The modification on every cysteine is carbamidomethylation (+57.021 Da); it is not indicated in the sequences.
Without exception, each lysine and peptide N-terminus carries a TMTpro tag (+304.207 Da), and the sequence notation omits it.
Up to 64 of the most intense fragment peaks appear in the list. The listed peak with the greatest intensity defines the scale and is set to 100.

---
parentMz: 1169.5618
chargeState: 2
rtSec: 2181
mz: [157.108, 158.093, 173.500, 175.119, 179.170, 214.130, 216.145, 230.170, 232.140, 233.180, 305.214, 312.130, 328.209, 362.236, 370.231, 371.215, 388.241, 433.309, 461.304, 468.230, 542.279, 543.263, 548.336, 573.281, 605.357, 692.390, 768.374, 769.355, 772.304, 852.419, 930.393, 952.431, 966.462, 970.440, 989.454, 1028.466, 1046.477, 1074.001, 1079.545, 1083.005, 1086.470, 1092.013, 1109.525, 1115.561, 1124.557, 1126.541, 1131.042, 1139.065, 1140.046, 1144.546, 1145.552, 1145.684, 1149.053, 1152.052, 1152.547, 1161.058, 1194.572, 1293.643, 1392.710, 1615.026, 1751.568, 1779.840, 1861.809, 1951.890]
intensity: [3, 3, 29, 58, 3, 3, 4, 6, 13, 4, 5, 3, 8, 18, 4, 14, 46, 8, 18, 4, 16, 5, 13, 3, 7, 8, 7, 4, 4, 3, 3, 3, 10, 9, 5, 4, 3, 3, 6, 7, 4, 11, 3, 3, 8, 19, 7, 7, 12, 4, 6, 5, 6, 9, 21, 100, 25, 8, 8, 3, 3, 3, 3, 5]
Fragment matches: 175.119 y1 | 388.241 y3 | 1144.546 y10 | 362.236 b1 | 461.304 b2 | 548.336 b3 | 605.357 b4 | 692.390 b5 | 852.419 b6 | 966.462 b7 | 1079.545 b8 | 1194.572 b9 | 1293.643 b10 | 1392.710 b11 | 157.108 y1-H2O | 158.093 y1-NH3 | 370.231 y3-H2O | 371.215 y3-NH3 | 542.279 y5-H2O | 543.263 y5-NH3 | 768.374 y7-H2O | 769.355 y7-NH3 | 1028.466 y9-NH3 | 1126.541 y10-H2O | 1074.001 b18-NH3 2+ | 433.309 a2 | 1161.058 prec-NH3 2+ | 214.130 internal GR | 305.214 intact tag | 1145.552 y10 M+1
Interpretation: GVSGSCNIDVVCPEGDGRR
Match probability: 99%
Competing matches: nothing close
PTMs: only the fixed ones
Formula: C87[13C]7H157N29[15N]2O34S2
Calculated mass: 2337.1126 Da
Mass error: -1.5 ppm
Bonds covered: 13 of 18
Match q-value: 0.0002
Protein match: Protease 1 (P15636)
Location: 206-224
Measured neutral mass: 2337.109 Da
Residues whose order the peaks leave open: C12-D16, G17-R18

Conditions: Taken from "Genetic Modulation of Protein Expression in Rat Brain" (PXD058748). The specimen is from Rattus norvegicus. Conditions of this sample: material: whole brain. The protease here was trypsin. Instrument and fragmentation method: Orbitrap Fusion, HCD.